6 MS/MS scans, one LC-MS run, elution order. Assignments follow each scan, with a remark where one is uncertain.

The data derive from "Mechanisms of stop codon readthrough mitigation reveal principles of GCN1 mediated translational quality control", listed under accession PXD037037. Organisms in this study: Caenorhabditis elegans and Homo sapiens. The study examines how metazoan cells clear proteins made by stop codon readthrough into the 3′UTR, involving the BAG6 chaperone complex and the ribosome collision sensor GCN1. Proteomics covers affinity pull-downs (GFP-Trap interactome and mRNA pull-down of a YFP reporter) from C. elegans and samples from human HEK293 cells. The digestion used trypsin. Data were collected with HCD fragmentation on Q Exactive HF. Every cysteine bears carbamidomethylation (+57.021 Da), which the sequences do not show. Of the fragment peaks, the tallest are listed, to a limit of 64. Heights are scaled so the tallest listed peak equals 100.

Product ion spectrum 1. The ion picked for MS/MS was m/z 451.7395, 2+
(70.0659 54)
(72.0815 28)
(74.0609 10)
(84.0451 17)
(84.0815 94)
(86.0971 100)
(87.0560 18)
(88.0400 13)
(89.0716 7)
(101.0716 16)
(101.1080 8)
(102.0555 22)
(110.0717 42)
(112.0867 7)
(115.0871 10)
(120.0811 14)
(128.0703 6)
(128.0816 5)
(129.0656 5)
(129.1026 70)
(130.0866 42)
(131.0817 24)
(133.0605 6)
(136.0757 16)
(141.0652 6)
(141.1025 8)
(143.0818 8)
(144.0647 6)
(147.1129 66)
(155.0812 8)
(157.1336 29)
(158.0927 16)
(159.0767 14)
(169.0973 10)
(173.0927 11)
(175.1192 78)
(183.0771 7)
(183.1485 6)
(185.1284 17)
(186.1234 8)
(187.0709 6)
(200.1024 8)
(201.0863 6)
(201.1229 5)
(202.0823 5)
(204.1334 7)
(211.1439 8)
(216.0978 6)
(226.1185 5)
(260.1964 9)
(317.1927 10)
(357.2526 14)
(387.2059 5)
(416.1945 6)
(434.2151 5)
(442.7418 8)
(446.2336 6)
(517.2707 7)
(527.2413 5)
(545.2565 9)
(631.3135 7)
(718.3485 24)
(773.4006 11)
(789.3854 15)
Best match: IASNAEAAR 0.98
Peak assignments: immonium E-H2O at 84.0451 | immonium L/I at 86.0971 | immonium N at 87.0560 | immonium E at 102.0555 | immonium R-NH3 at 112.0867 | a2 at 157.1336 | y1-NH3 at 158.0927 | y1 at 175.1192 | b2 at 185.1284 | y3 at 317.1927 | y4 at 446.2336 | y5 at 517.2707 | y6 at 631.3135 | y7 at 718.3485 | y8 at 789.3854

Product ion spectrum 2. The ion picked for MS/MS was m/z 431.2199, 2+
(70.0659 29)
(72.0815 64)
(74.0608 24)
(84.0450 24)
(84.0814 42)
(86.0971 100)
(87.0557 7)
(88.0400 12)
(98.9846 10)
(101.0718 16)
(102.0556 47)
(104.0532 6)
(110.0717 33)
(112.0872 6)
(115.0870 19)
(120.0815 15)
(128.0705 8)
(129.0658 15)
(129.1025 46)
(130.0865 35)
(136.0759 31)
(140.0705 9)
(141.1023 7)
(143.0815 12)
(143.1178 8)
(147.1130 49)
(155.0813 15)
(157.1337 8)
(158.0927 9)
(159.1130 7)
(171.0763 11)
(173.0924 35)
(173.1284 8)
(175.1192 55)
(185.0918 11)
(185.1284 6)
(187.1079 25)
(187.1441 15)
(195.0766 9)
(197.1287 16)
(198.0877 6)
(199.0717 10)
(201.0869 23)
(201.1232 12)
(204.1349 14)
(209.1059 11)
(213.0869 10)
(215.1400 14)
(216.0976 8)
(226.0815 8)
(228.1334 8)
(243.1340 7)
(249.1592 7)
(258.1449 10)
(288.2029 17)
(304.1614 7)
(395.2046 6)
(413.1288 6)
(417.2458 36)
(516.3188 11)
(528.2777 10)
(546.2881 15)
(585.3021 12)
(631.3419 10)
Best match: ESVELER 0.75
Peak assignments: immonium V at 72.0815 | immonium E-H2O at 84.0450 | immonium L/I at 86.0971 | a1 at 102.0556 | immonium R-NH3 at 112.0872 | y1-NH3 at 158.0927 | y1 at 175.1192 | b2-H2O at 199.0717 | y2 at 304.1614 | y3 at 417.2458 | y4-H2O at 528.2777 | y4 at 546.2881

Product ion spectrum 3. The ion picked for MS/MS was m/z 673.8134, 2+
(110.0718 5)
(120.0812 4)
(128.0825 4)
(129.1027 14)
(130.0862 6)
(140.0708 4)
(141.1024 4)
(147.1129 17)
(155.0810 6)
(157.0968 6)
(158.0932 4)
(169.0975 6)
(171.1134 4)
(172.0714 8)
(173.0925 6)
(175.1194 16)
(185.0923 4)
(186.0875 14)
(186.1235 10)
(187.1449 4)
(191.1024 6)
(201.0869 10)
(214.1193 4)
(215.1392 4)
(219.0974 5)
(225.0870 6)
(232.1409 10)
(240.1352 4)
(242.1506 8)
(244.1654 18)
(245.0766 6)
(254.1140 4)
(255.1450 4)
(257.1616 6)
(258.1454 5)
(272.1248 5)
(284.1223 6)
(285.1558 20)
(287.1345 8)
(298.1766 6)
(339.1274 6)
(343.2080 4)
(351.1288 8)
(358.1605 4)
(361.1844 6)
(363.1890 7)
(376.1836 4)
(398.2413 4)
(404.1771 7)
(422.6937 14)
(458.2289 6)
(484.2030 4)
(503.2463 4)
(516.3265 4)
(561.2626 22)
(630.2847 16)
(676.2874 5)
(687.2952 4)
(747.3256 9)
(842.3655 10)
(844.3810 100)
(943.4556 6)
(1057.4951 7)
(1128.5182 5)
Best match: none found

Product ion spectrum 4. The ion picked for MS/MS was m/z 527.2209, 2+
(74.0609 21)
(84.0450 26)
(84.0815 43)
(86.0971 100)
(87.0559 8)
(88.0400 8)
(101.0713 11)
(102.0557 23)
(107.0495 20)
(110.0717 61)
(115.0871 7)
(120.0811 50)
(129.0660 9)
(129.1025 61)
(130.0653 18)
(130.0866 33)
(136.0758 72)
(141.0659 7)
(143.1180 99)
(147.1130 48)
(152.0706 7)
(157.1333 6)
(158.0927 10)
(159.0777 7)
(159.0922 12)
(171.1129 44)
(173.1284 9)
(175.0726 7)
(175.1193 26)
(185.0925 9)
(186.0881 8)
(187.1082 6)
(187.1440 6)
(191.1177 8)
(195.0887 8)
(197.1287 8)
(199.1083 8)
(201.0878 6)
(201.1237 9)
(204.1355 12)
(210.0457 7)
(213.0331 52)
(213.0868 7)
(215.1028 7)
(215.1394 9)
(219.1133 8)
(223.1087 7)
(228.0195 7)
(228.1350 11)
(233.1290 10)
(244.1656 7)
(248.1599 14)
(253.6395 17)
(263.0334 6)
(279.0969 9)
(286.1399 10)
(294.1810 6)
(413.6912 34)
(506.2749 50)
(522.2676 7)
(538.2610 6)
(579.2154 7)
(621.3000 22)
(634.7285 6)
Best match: no reliable match

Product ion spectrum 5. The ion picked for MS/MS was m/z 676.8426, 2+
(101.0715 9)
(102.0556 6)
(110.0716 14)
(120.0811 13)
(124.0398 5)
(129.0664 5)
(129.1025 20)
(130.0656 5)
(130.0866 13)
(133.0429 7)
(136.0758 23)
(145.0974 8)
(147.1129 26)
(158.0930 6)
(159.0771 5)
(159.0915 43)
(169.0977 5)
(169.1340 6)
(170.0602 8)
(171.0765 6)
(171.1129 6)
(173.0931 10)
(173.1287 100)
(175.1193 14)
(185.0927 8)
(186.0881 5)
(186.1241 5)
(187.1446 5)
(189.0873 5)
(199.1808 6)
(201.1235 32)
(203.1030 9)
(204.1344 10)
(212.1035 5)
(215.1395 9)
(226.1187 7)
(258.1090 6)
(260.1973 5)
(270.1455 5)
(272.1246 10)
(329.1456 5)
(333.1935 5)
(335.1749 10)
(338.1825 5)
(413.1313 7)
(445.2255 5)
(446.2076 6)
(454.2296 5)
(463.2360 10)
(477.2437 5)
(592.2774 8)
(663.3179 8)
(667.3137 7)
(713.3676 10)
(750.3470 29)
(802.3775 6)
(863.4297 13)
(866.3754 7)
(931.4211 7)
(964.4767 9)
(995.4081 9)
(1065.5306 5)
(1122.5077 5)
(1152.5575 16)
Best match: no peptide assigned

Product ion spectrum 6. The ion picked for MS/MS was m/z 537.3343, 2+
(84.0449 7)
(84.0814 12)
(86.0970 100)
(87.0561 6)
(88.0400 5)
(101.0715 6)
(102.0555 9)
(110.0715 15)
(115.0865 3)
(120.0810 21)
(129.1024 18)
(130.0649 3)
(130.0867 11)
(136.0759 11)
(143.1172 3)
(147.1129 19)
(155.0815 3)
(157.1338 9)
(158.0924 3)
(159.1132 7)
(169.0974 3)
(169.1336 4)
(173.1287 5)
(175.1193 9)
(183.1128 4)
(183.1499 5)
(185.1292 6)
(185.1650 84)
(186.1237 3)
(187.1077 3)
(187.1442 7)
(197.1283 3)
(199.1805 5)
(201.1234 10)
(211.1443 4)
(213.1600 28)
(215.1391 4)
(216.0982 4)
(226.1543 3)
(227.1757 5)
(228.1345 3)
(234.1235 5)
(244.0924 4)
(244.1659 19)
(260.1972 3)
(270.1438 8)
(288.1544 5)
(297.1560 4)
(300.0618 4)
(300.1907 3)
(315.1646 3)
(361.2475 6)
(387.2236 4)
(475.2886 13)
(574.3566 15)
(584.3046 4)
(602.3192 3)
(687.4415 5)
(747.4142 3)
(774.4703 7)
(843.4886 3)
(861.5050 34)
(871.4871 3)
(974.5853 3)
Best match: VLSSIVNTLK 0.99
Peak assignments: immonium K-NH3 at 84.0814 | immonium L/I at 86.0970 | immonium N at 87.0561 | y1-H2O at 129.1024 | y1-NH3 at 130.0867 | y1 at 147.1129 | internal LS-CO at 173.1287 | internal LS-H2O at 183.1128 | a2 at 185.1650 | internal TL-CO at 187.1442 | internal TL-H2O at 197.1283 | internal LS at 201.1234 | b2 at 213.1600 | internal TL at 215.1391 | internal NT at 216.0982 | y2 at 260.1972 | internal LSS-H2O at 270.1438 | internal LSS at 288.1544 | internal VNT-H2O at 297.1560 | b3 at 300.1907 | internal VNT at 315.1646 | y3 at 361.2475 | b4 at 387.2236 | y4 at 475.2886 | y5 at 574.3566 | y6 at 687.4415 | y7 at 774.4703 | y8-H2O at 843.4886 | y8 at 861.5050 | y9 at 974.5853